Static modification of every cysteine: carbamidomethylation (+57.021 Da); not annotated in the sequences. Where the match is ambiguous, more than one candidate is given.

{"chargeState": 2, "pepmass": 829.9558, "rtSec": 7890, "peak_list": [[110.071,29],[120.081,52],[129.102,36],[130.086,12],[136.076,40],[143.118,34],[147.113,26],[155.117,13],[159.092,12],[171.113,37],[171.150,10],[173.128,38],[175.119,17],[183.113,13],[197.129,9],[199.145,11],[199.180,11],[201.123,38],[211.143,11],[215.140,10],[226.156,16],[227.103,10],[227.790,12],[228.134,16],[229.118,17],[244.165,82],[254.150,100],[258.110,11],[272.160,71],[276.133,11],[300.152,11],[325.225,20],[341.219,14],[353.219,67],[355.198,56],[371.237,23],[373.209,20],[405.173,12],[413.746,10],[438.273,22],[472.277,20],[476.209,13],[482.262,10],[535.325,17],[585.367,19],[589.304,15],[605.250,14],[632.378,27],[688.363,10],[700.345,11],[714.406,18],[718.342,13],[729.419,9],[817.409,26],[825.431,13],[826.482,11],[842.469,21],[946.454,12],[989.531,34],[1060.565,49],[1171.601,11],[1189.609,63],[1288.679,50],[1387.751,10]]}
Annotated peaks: 147.11 is y1 +K, 244.17 is y2 +P, 373.21 is y3 +E, 472.28 is y4 +V, 585.37 is y5 +L, 714.41 is y6 +E, 842.47 is y7 +Q, 989.53 is y8 +F, 1060.57 is y9 +A, 1189.61 is y10 +Q[+0.9840], 1288.68 is y11 +V, 1387.75 is y12 +V, 171.11 is b2 +GL, 272.16 is b3 +T, 129.10 is y1-H2O, 130.09 is y1-NH3, 226.16 is y2-H2O, 355.20 is y3-H2O, 825.43 is y7-NH3, 1171.60 is y10-H2O, 254.15 is b3-H2O, 353.22 is b4-H2O, 143.12 is a2, 171.15 is int VV-CO, 173.13 is int TV-CO, 183.11 is int TV-H2O, 197.13 is int LT-H2O, 199.15 is int VV, 201.12 is int TV, 215.14 is int LT, 227.10 is int EP, 229.12 is int VQ[+0.9840], 258.11 is int QE, 276.13 is int FQ, 120.08 is immonium F
ID: GLTVVQ[+0.9840]AFQELVEPK [secure]
Elemental formula: C76H123N17O24
Theoretical neutral mass: 1657.8927 Da
Precursor error: +2.6 ppm
Matched intensity: 70%
Bonds covered: 13 of 14
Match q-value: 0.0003
Protein's organism: Mus musculus
Order taken from the database: G1-L2

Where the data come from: The specimen is from Mus musculus. Enzyme: trypsin. Instrument: Orbitrap Exploris 480; fragmentation: HCD.